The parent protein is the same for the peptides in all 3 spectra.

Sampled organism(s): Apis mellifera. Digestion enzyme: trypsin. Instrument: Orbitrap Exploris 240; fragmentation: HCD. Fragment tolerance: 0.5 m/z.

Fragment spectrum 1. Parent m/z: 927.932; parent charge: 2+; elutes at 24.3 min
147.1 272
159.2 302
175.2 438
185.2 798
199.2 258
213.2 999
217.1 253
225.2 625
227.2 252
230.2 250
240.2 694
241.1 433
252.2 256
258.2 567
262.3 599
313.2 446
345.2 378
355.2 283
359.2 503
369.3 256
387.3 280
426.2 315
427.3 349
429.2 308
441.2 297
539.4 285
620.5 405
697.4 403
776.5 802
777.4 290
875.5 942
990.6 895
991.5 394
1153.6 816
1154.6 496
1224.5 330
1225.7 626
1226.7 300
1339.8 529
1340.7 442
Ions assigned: 175.2 y1 +R, 262.3 y2 +S, 620.5 y5 +TQE, 776.5 y7 +GV, 875.5 y8 +V, 990.6 y9 +D, 1153.6 y10 +Y, 1339.8 y11 +W, 258.2 b2 +KE, 387.3 b3 +E, 240.2 b2-18, 369.3 b3-18, 230.2 a2, 359.2 a3, 159.2 imm(W), 777.4 y7+i, 991.5 y9+i, 1154.6 y10+i, 1340.7 y11+i
Interpretation: KEEEWYDVGVTQESR (99%)

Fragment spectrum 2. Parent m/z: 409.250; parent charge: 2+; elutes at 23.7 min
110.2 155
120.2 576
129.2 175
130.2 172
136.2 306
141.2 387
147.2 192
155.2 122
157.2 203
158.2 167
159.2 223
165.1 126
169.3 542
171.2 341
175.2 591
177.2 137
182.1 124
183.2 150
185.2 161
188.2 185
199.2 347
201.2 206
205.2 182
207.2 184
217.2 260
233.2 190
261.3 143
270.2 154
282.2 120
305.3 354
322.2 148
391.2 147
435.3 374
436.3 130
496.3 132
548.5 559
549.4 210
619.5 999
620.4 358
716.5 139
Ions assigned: 175.2 y1 +R, 322.2 y2 +F, 435.3 y3 +I, 548.5 y4 +I, 619.5 y5 +A, 716.5 y6 +P, 199.2 b2 +TP, 270.2 b3 +A, 496.3 b5 +II, 157.2 y1-18, 305.3 y2-17, 171.2 a2, 120.2 imm(F), 436.3 y3+i, 549.4 y4+i, 620.4 y5+i
Interpretation: TPAIIFR (99%)

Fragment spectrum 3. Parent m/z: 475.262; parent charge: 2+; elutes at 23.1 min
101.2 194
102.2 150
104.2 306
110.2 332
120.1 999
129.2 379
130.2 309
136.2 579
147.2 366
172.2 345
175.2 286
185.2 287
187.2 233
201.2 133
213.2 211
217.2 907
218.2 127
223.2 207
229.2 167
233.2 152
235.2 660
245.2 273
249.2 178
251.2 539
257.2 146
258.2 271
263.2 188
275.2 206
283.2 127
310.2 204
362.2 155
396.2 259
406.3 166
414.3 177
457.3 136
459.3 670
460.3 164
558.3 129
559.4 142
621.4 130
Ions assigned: 147.2 y1 +K, 275.2 y2 +Q, 362.2 y3 +S, 459.3 y4 +P, 558.3 y5 +V, 245.2 b2 +ML, 129.2 y1-18, 257.2 y2-18, 258.2 y2-17, 217.2 a2, 120.1 imm(F), 460.3 y4+i
Interpretation: MLFVPSQK (99%)

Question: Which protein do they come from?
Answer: Host cell factor 1 isoform X1 (LOC551801, A0A7M7IJP2).